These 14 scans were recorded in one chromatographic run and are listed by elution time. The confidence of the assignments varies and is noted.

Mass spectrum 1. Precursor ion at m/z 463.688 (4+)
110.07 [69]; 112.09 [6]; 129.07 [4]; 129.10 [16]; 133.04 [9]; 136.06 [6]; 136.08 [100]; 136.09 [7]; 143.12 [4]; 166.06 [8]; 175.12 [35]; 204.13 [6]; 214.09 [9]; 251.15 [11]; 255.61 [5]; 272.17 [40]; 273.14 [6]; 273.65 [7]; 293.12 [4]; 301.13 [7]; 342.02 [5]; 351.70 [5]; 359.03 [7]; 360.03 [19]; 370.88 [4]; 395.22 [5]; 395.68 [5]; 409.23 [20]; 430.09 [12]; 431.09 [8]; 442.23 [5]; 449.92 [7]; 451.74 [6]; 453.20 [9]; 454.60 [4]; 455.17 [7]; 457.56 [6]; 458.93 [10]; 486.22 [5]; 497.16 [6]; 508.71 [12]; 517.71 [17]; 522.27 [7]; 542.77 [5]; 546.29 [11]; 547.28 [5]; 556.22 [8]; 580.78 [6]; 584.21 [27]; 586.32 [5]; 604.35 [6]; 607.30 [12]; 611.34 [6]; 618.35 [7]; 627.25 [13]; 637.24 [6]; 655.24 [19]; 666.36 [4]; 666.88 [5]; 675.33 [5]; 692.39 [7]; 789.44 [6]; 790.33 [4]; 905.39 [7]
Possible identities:
1. HYN[Ammonia-loss]GEAYEDDEHHPR (prob. 70%)
Labelled peaks: y1 (175.12), y2 (272.17), y3 (409.23), y4 (546.29), y4 2+ (273.65), y5 (675.33), y6 2+ (395.68), y7 (905.39), y7 2+ (453.20), y8 2+ (517.71), b2 (301.13), b4 (455.17), b5 (584.21), b6 (655.24), y8-H2O 2+ (508.71), b6-H2O (637.24), a2 (273.14), a6 (627.25), int. YE (293.12), int. DDEH (497.16), H immonium (110.07), R-NH3 immonium (112.09), Y immonium (136.08)

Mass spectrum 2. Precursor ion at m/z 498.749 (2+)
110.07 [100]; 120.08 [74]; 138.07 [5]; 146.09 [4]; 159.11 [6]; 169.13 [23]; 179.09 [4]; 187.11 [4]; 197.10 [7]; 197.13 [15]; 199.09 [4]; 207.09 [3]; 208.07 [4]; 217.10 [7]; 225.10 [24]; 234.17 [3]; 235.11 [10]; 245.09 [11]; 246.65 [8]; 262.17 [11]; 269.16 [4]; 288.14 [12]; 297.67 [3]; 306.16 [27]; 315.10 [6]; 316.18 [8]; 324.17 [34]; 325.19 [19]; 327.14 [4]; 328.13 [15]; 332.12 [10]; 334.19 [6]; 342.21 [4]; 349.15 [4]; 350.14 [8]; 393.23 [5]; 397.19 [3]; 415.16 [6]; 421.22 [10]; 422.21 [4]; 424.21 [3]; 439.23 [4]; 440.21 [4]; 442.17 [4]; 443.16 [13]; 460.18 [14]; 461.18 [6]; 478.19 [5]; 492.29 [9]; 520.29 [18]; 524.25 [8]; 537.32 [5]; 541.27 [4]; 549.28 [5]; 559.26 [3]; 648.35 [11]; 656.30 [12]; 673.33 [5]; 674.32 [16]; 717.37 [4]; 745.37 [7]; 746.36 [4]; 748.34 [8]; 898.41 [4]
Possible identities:
1. VSHPVQNFS[Dehydrated] (prob. 90%)
Elemental formula: C45H65N13O13
Backbone bonds with an ion: 5 of 8
Organism: Homo sapiens
Labelled peaks: y3 (349.15), y6 (673.33), b2 (187.11), b3 (324.17), b4 (421.22), b5 (520.29), b6 (648.35), y2-H2O (217.10), y3-NH3 (332.12), y4-NH3 (460.18), y6-NH3 (656.30), y8-H2O 2+ (440.21), b3-H2O (306.16), b7-NH3 (745.37), a2 (159.11), a4 (393.23), a5 (492.29), int. PV-CO (169.13), int. SH-CO (197.10), int. PV (197.13), int. SH-H2O (207.09), int. SH (225.10), int. PVQ (325.19), int. HPV (334.19), int. PVQN (439.23), H immonium (110.07), F immonium (120.08)

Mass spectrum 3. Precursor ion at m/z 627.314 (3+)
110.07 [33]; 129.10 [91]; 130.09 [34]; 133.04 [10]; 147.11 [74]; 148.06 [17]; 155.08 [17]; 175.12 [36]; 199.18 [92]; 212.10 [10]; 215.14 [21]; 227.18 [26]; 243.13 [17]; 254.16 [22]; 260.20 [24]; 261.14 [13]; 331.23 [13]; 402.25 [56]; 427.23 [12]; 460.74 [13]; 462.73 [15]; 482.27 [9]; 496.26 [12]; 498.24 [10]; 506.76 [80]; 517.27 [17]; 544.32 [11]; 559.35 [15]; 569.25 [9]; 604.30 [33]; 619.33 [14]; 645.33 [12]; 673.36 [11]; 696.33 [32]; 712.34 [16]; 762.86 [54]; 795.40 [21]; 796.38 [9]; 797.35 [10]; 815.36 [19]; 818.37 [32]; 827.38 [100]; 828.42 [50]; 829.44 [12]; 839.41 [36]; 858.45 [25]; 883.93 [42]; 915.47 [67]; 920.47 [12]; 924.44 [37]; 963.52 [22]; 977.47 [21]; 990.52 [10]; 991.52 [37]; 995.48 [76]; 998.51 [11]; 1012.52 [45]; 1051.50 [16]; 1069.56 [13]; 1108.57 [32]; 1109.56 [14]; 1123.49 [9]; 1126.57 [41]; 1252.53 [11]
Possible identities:
1. LLETTDRPDGHQN[Deamidated]NLR (prob. 98%)
Elemental formula: C77H126N26O29
Backbone bonds with an ion: 11 of 15
Organism: Homo sapiens
Labelled peaks: y1 (175.12), y3 (402.25), y4 (517.27), y5 (645.33), y7 (839.41), y9 (1051.50), y10 2+ (604.30), y12 2+ (712.34), y13 2+ (762.86), y14 2+ (827.38), y15 2+ (883.93), b2 (227.18), b7 (829.44), y14-H2O 2+ (818.37), a2 (199.18), H immonium (110.07)

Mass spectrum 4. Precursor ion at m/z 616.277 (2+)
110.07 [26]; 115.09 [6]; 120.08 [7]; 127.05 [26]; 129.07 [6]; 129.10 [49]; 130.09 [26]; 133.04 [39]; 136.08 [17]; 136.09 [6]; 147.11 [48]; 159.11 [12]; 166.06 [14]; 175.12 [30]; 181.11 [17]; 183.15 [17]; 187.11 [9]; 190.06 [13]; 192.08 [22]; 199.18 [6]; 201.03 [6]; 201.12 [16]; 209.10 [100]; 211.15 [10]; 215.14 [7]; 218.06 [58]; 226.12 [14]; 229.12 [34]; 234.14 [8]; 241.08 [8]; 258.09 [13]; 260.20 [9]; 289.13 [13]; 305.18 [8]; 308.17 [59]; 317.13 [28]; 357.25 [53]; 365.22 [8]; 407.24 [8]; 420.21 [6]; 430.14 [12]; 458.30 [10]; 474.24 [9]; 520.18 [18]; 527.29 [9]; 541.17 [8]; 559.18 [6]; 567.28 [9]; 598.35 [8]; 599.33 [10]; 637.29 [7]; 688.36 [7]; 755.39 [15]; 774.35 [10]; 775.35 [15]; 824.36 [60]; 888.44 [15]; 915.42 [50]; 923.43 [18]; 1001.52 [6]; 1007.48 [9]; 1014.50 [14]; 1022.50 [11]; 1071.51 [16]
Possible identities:
1. C[Carbamidomethyl]GVC[Carbamidomethyl]N[Ammonia-loss]EATPIK (prob. 70%)
Labelled peaks: y1 (147.11), y2 (260.20), y3 (357.25), y4 (458.30), y7 (755.39), y8 (915.42), y9 (1014.50), y10 (1071.51), b2 (218.06), b3 (317.13), y1-H2O (129.10), y1-NH3 (130.09), a1 (133.04), a2 (190.06), a3 (289.13)

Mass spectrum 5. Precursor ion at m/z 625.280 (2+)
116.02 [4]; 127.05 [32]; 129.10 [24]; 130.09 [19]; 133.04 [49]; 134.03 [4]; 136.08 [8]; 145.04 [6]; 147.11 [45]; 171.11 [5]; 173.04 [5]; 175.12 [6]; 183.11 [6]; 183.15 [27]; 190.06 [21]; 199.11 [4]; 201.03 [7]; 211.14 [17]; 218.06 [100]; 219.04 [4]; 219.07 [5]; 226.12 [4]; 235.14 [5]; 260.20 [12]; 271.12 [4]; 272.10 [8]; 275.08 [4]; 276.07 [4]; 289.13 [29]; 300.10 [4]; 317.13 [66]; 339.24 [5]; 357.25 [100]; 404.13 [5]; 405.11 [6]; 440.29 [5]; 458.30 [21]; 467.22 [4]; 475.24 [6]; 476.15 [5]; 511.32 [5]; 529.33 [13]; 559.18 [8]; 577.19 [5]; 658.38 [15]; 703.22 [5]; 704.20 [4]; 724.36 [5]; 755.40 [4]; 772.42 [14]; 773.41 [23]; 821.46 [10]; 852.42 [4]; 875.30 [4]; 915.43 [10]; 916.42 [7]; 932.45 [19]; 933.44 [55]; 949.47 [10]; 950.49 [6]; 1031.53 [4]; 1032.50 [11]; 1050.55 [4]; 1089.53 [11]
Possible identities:
1. C[Carbamidomethyl]GVC[Carbamidomethyl]N[Deamidated]EATPIK (prob. 99%)
Elemental formula: C50H84N14O19S2
Backbone bonds with an ion: 10 of 10
Organism: Homo sapiens
Labelled peaks: y1 (147.11), y2 (260.20), y3 (357.25), y4 (458.30), y5 (529.33), y6 (658.38), y7 (773.41), y8 (933.44), y8 2+ (467.22), y9 (1032.50), y10 (1089.53), b2 (218.06), b3 (317.13), y1-H2O (129.10), y1-NH3 (130.09), y3-H2O (339.24), y4-H2O (440.29), y5-H2O (511.32), y8-H2O (915.43), b6-H2O (703.22), b6-NH3 (704.20), b8-H2O (875.30), a1 (133.04), a2 (190.06), a3 (289.13), int. TP-CO (171.11), int. PI-CO (183.15), int. TP (199.11), int. PI (211.14), int. C[Carbamidomethyl]N[Deamidated] (276.07), int. C[Carbamidomethyl]N[Deamidated]E (405.11), int. C[Carbamidomethyl]N[Deamidated]EA (476.15)

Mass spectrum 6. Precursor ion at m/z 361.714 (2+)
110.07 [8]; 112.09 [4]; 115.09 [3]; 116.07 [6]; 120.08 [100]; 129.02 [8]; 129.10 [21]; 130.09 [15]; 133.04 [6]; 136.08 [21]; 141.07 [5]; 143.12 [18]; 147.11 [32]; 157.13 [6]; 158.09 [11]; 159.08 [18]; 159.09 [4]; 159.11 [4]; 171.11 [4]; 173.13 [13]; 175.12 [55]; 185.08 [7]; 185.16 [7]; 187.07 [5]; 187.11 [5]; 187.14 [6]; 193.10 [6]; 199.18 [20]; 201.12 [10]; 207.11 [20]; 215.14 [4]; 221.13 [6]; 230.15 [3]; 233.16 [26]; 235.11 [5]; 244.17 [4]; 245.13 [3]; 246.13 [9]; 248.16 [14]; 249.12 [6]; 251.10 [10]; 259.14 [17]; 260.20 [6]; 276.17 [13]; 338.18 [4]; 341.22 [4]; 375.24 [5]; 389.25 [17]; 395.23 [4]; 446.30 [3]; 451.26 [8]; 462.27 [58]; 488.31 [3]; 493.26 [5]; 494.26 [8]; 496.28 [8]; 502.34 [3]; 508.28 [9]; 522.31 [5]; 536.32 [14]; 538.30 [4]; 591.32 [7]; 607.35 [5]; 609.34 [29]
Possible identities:
1. LLSHGVP (prob. 35%)
Labelled peaks: y1 (116.07), y2 (215.14), y6 (609.34), b4 (451.26), b5 (508.28), b6 (607.35), y6-H2O (591.32), a2 (199.18), H immonium (110.07)

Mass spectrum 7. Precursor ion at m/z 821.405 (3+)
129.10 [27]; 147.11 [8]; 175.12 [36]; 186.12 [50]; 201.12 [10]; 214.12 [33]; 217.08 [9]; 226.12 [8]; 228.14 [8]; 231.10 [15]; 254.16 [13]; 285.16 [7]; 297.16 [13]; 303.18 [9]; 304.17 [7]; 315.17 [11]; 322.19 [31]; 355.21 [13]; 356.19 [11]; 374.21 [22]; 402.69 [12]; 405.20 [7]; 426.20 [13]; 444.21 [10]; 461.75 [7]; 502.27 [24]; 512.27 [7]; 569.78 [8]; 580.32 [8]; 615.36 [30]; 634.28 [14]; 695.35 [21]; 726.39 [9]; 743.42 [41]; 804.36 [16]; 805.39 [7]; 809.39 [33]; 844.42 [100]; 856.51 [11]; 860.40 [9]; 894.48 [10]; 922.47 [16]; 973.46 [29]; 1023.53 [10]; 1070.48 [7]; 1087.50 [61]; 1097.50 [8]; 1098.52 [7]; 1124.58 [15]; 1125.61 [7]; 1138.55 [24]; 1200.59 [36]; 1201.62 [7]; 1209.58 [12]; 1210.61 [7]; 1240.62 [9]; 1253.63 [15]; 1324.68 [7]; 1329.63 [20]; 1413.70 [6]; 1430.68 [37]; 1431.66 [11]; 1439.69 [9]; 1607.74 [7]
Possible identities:
1. RPTPQDNLTDAENGN[Ammonia-loss]IQLQAQR (prob. 35%)
2. RPTPQDNLTDAEN[Ammonia-loss]GNIQLQAQR (prob. 35%)
Positional isomers that this scan does not fully resolve.
Labelled peaks (top candidate): y1 (175.12), y2 (303.18), y3 (374.21), y4 (502.27), y5 (615.36), y6 (743.42), y7 (856.51), y10 (1124.58), y11 (1253.63), y12 (1324.68), y13 (1439.69), b2 (254.16), b3 (355.21), b5 (580.32), b6 (695.35), b7 (809.39), b7 2+ (405.20), b8 (922.47), b8 2+ (461.75), b9 (1023.53), b9 2+ (512.27), b10 (1138.55), b10 2+ (569.78), b11 (1209.58), b16 2+ (860.40), y6-NH3 (726.39), a8 (894.48), int. DNLT (444.21)

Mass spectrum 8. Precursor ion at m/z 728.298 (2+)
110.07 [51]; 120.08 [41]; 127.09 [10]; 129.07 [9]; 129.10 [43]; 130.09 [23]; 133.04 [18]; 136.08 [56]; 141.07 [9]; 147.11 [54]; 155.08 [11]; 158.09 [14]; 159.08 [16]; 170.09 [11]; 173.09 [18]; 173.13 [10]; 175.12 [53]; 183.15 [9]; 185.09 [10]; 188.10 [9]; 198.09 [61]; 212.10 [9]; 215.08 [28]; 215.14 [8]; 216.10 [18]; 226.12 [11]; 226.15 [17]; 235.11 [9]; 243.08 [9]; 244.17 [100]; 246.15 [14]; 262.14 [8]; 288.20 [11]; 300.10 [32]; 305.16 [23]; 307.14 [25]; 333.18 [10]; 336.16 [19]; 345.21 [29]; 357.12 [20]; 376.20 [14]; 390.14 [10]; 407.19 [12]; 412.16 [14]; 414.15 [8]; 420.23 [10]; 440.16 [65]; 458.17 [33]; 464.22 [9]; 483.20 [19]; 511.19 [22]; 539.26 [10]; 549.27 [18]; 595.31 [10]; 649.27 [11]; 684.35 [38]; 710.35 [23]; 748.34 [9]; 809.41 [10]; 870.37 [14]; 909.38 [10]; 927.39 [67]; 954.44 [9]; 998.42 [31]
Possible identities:
1. C[Pyro-carbamidomethyl]VGGTAGC[Carbamidomethyl]DSYTPK (prob. 75%)
Labelled peaks: y1 (147.11), y2 (244.17), y3 (345.21), y5 (595.31), y7 (870.37), y8 (927.39), y9 (998.42), b2 (243.08), b3 (300.10), b4 (357.12), b5 (458.17), y1-H2O (129.10), y1-NH3 (130.09), y2-H2O (226.15), y8-H2O (909.38), b5-H2O (440.16), b6-H2O (511.19), a2 (215.08), int. AG (129.07), int. GT-H2O (141.07), int. TA-H2O (155.08), int. GT (159.08), int. TA (173.09), int. GGT-H2O (198.09), int. GGT (216.10), int. TAGC[Carbamidomethyl] (390.14), C(cam) immonium (133.04), Y immonium (136.08)

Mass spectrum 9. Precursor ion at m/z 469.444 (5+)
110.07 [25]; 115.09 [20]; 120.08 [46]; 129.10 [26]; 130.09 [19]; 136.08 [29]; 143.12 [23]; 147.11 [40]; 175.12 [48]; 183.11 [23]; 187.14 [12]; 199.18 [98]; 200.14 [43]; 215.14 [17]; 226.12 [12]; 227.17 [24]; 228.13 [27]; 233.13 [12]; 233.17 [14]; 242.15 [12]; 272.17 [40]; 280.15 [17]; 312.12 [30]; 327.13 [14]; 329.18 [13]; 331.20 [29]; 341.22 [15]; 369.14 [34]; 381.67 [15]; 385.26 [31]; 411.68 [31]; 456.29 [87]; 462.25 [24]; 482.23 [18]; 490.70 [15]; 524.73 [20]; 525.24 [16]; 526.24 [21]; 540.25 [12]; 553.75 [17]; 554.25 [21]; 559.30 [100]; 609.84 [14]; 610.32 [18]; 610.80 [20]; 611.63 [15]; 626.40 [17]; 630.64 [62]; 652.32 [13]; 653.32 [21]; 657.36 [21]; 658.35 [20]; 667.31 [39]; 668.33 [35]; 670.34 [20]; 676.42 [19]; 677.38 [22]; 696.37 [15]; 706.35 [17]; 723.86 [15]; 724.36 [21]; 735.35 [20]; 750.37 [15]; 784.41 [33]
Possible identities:
1. IINLGPVHPGPLSPEPQPMGVR plus a calcium ion in place of two protons (+37.947 Da), site not determined (prob. 90%)
Organism: Homo sapiens
Labelled peaks: y1 (175.12), y3 (331.20), y4 (462.25), y5 (559.30), y5 2+ (280.15), y7 (784.41), y9 2+ (524.73), y17 3+ (611.63), y18 3+ (630.64), y19 3+ (668.33), y20 3+ (706.35), b2 (227.17), b3 (341.22), y6-NH3 (670.34), a2 (199.18), H immonium (110.07)

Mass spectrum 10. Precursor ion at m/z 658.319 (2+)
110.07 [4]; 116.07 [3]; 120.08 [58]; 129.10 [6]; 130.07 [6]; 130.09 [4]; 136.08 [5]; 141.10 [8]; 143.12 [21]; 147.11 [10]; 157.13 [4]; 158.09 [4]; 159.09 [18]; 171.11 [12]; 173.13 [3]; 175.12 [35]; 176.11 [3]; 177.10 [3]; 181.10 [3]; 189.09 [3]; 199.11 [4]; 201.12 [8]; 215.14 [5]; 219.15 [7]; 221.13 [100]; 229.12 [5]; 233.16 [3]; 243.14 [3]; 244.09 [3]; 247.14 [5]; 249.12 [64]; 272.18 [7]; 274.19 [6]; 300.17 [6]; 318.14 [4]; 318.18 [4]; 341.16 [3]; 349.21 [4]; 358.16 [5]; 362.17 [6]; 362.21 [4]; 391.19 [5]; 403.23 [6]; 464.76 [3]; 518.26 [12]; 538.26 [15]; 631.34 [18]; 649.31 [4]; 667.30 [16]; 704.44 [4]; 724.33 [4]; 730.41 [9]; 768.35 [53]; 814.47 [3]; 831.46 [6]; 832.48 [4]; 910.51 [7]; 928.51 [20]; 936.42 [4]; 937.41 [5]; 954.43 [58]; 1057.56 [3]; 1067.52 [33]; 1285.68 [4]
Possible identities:
1. TFLWTEFTDR (prob. 99%)
Elemental formula: C62H86N14O18
Backbone bonds with an ion: 7 of 9
Organism: Homo sapiens
Cleavage: one end was not made by the enzyme
Labelled peaks: y1 (175.12), y3 (391.19), y4 (538.26), y5 (667.30), y6 (768.35), y7 (954.43), y8 (1067.52), b2 (249.12), y1-NH3 (158.09), y7-H2O (936.42), y7-NH3 (937.41), a2 (221.13), precursor-H2O 2+ (649.31), int. LW-CO (272.18), int. LW (300.17), F immonium (120.08), W immonium (159.09)

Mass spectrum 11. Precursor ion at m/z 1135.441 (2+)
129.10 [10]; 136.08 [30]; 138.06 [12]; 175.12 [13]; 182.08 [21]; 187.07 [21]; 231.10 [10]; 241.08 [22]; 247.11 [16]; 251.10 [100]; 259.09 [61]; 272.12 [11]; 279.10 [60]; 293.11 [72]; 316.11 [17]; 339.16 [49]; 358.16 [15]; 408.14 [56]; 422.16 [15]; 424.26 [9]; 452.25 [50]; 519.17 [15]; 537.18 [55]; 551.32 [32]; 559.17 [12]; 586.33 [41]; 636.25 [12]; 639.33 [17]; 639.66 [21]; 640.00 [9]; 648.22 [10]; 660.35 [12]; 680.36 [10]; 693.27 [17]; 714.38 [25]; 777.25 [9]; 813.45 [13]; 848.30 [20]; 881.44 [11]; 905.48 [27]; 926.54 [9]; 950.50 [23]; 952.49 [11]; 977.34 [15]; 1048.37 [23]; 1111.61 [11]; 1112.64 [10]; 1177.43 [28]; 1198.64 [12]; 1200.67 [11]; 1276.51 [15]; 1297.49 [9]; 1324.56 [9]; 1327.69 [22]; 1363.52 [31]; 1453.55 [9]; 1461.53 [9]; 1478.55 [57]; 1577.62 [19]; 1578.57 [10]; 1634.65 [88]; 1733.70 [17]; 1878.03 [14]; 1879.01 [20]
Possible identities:
1. DYEEVGVDSVEAEAEEGEEY plus a sodium ion in place of a proton (+21.982 Da), site not determined (prob. 90%)
Organism: Homo sapiens
Labelled peaks: y1 (182.08), y4 (519.17), y5 (648.22), y6 (777.25), y7 (848.30), y8 (977.34), y9 (1048.37), y10 (1177.43), y11 (1276.51), y12 (1363.52), y13 (1478.55), y14 (1577.62), y15 (1634.65), y16 (1733.70), b2 (279.10), b3 (408.14), b4 (537.18), b5 (636.25), b6 (693.27), y2-H2O (293.11), a2 (251.10), int. EG (187.07), int. EE-CO (231.10), int. EE-H2O (241.08), int. EE (259.09), int. GVD (272.12), int. EEG (316.11), int. EEV (358.16), int. YEE (422.16), Y immonium (136.08)

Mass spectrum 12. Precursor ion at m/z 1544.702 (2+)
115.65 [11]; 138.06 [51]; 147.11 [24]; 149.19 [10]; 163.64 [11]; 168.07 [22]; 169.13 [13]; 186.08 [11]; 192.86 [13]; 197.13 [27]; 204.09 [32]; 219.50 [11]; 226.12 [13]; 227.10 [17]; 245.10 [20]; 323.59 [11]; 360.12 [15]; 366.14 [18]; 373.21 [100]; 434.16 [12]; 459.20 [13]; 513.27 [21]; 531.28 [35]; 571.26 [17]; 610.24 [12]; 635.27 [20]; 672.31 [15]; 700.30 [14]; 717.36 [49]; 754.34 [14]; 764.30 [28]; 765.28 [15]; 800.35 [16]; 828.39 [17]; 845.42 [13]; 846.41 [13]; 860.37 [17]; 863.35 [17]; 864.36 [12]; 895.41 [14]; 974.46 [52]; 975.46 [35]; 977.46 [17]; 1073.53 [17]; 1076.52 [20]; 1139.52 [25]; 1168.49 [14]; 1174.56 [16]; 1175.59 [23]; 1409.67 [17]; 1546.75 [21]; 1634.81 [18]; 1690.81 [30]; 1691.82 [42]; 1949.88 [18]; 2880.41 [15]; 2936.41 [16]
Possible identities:
1. VPM[Oxidation]NGFAELYGSN[Deamidated]GPQSFTVEQWGTPEK via the M+1 peak (prob. 65%)
2. VPM[Oxidation]N[Deamidated]GFAELYGSNGPQSFTVEQWGTPEK via the M+1 peak (prob. 20%)
Organism: Homo sapiens
Labelled peaks (top candidate): y1 (147.11), y3 (373.21), y5 (531.28), y6 (717.36), y7 (845.42), y8 (974.46), y9 (1073.53), y10 (1174.56), y15 (1690.81), y18 (1949.88), b2 (197.13), b9 (975.46), y5-H2O (513.27), y7-NH3 (828.39), a2 (169.13), y15 13C (1691.82)

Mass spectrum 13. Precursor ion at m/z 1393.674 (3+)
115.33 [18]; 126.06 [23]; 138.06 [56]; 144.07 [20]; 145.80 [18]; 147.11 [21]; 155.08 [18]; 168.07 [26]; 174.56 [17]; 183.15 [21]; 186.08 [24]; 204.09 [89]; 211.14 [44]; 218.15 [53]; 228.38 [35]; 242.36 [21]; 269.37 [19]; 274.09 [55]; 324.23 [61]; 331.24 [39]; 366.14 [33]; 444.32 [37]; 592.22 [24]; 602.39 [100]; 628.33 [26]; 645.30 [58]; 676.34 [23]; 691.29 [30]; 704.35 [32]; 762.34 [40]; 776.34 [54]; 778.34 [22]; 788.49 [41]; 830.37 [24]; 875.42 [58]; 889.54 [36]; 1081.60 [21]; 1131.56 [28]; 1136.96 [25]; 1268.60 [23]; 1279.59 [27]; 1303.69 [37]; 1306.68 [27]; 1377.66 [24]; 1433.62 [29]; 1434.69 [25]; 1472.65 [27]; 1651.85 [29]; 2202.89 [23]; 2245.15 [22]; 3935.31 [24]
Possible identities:
1. AIASC[Carbamidomethyl]AAMVPLLLPLSTENGEEEEEQSEC[Carbamidomethyl]QTSVGTLLAK via the M+3 peak (prob. 60%)
2. AIASC[Carbamidomethyl]AAMVPLLLPLSTEN[Deamidated]GEEEEEQSEC[Carbamidomethyl]QTSVGTLLAK via the M+2 peak (prob. 25%)
The 1 Da shift has two readings: isotope or deamidation.
Organism: Homo sapiens
Labelled peaks (top candidate): y1 (147.11), y2 (218.15), y3 (331.24), y4 (444.32), y6 (602.39), y8 (788.49), y9 (889.54), y12 (1306.68), b7 (645.30), b8 (776.34), b9 (875.42), int. PLL (324.23)

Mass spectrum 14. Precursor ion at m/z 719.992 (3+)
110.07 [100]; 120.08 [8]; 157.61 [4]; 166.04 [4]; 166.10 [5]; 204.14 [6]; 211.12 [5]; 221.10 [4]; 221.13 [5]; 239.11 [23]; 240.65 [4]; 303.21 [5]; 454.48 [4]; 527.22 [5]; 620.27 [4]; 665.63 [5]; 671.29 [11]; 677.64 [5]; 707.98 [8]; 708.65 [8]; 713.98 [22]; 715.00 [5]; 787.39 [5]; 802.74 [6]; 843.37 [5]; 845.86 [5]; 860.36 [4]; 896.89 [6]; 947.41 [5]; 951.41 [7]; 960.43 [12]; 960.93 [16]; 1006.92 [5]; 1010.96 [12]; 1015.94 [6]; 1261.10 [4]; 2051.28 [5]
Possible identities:
1. HTFSGVASVESSSGEAFHVGK, carrying a potassium ion in place of a proton (+37.956 Da) at an undetermined site (prob. 40%)
Labelled peaks: y2 (204.14), y3 (303.21), y17 2+ (843.37), y19 2+ (960.43), y20 2+ (1010.96), b2 (239.11), b8 (787.39), b10 2+ (527.22), b2-H2O (221.10), a2 (211.12), precursor-H2O 3+ (713.98), H immonium (110.07), F immonium (120.08), y19 2+ 13C (960.93)

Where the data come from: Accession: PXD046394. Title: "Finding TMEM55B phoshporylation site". The specimen is from Homo sapiens. Sample conditions: strain: U2OS; material: cells; genotype: TMEM55B wild type-GFP expression (adenovirus); extract: GFP pull-down, gel band, chymotrypsin digest. These are HCD spectra acquired on Orbitrap Fusion Lumos.